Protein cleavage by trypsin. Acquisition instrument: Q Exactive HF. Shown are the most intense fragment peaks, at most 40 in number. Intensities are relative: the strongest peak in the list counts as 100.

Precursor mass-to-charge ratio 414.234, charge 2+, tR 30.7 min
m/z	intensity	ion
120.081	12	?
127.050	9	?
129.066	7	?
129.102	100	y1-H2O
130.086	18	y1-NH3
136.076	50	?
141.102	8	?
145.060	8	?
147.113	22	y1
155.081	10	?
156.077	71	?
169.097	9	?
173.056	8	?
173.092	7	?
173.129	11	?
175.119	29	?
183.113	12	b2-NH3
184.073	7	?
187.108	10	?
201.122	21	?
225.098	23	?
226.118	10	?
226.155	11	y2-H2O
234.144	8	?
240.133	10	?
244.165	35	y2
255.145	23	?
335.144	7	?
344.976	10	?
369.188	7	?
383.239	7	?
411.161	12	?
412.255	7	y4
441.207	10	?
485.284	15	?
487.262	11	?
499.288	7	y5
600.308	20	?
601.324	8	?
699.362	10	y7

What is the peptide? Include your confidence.
KAESPAPK, secure, 99%

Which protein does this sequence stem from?
PH domain-containing protein (Aud_007114, A0A8E0QXM9, Aspergillus udagawae), residues 345 to 352; the same sequence is also encoded elsewhere (other genes: 5).